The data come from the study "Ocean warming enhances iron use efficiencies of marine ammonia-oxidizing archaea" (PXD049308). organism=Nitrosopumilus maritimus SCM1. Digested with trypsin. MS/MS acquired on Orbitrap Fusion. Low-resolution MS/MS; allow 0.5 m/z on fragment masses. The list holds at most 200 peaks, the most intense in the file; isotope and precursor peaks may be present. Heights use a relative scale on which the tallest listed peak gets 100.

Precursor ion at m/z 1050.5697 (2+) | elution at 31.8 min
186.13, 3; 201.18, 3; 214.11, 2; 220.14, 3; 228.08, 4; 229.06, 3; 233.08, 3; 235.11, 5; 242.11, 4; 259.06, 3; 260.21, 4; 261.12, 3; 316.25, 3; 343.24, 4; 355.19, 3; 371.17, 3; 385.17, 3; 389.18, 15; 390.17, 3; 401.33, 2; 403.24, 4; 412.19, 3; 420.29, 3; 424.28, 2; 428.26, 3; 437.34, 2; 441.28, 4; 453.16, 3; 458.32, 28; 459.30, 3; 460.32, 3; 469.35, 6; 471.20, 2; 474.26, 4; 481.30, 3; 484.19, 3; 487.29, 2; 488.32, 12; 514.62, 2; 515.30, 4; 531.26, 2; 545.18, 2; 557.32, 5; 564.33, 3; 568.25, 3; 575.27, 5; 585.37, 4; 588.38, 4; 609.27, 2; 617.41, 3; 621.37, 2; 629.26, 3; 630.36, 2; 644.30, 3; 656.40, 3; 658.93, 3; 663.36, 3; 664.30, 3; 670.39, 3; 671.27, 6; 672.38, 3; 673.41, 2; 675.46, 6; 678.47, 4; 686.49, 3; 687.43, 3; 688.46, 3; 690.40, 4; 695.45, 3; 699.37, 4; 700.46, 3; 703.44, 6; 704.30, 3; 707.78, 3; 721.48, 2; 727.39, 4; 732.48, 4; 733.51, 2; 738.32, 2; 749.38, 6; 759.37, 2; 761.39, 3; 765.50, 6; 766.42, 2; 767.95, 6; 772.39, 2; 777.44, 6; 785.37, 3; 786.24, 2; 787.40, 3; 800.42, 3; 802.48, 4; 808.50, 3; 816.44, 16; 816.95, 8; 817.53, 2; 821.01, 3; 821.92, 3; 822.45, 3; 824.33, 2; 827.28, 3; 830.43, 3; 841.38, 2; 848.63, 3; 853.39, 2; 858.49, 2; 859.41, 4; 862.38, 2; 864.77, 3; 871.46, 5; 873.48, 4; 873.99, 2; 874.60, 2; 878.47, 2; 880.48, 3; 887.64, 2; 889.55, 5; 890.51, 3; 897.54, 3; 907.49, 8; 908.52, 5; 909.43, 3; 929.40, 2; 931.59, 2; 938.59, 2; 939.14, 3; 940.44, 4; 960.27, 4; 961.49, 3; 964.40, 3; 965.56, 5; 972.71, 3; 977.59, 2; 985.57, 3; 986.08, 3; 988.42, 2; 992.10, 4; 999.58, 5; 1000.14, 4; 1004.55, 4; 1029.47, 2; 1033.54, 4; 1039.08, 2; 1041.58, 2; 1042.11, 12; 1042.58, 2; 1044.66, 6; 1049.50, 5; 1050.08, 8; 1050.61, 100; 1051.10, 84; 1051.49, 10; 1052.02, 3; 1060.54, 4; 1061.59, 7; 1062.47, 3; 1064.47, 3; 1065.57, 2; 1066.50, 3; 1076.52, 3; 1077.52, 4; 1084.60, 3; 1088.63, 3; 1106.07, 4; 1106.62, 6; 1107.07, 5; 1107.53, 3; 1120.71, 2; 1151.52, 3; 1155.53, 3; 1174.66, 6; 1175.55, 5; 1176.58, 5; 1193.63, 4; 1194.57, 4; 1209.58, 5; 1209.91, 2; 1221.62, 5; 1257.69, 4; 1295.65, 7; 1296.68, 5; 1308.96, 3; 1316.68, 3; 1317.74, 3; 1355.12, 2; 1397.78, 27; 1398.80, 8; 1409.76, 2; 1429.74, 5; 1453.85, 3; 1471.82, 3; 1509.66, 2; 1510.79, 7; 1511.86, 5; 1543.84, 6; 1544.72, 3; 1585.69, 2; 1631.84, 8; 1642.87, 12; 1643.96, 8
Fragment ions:
260.21	y2 +LK
458.32	y4 +PT
557.32	y5 +V
1044.66	y9
1397.78	y13
1631.84	y15 +PH
816.44	y15^2
242.11	b2 +LQ
355.19	b3 +L
469.35	b4 +N
703.44	b6 +PH
800.42	b7 +P
871.46	b8 +A
1316.68	b12
1429.74	b13 +L
1543.84	b14 +N
1642.87	b15 +V
343.24	y3-18
214.11	a2
675.46	a6
1041.58	prec-18^2
459.30	y4 iso1
704.30	b6 iso1
1317.74	b12 iso1
1398.80	y13 iso1
1544.72	b14 iso1
1643.96	b15 iso1
Possible peptides:
- LQLNPHPAGQMELNVPTLK (confidence 0.99)
Formula: C93H154N26O27S; Theoretical neutral mass: 2099.1197 Da; Error: +2.4 ppm; Share of listed intensity explained: 19%; Backbone bonds with an ion: 12 of 18; Protein's organism: Nitrosopumilus maritimus; Measured neutral mass: 2099.125 Da